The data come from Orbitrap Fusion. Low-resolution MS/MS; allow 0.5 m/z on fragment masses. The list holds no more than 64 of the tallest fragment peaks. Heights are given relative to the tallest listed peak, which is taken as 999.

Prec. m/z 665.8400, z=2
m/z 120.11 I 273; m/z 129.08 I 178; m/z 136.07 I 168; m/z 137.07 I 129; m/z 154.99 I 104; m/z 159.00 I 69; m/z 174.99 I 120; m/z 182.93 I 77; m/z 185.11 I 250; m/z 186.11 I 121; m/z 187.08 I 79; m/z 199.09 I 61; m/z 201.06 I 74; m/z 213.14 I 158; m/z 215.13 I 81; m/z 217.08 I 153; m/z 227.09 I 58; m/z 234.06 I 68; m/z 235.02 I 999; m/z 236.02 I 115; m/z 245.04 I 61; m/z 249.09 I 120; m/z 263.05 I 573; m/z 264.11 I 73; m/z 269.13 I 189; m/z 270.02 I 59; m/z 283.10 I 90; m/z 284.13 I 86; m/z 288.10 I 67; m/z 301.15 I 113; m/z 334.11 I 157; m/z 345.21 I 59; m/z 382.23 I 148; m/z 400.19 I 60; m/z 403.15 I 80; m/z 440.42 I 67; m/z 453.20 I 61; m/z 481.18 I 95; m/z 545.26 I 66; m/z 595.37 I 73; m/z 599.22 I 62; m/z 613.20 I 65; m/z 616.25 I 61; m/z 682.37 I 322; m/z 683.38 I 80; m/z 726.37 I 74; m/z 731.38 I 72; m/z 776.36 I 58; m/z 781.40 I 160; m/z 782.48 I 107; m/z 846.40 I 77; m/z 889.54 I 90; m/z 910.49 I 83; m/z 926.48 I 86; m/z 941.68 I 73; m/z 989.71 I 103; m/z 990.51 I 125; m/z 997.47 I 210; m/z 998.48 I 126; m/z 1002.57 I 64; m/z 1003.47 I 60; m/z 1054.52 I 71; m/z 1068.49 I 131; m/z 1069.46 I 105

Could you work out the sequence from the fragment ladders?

The precursor has m/z 665.8400 and charge 2+, which gives a neutral mass of 1329.665 Da.

y ions in order from the C-terminus, measured from water plus a proton (19.018):
y? 154.99: +135.97 = a gap (residues unknown)
y? 269.13: +114.14 = N
y? 382.23: +113.10 = L/I
y? 481.18: +98.95 = V
y? 595.37: +114.19 = N
y? 682.37: +87.00 = S
y? 781.40: +99.03 = V
y? 910.49: +129.09 = E
y? 997.47: +86.98 = S
y? 1068.49: +71.02 = A
From the last y ion to the whole peptide (MH+): 262.18 = possibly D + F, or D + M(+15.99), or M + M, or V + Y (order not shown)

b ions, from the N-terminus, starting at a proton (1.007):
b2 263.05: +262.04 = possibly D + F, or D + M(+15.99), or M + M, or V + Y (order not shown)
b3 334.11: +71.06 = A

So far the sequence reads [262.04 Da]ASEVSNVLN[135.97 Da], with masses in place of the unread parts. Mass does not tell L from I, so L stands for either.

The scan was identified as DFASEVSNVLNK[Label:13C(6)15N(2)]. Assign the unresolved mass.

- DF: calculated 262.095, observed 262.04
- K[Label:13C(6)15N(2)]: calculated 136.109, observed 135.97
The peptide's calculated mass is 1329.666 Da.

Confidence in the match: 99%
What each peak is:
235.02 a2
263.05 b2
682.37 y6
120.11 imm F
997.47 y9
269.13 y2
781.40 y7
334.11 b3
382.23 y3
1068.49 y10
998.48 y9 isotope
1069.46 y10 isotope
154.99 y1
481.18 y4
910.49 y8
683.38 y6 isotope
403.15 b4-H2O
595.37 y5
245.04 b2-H2O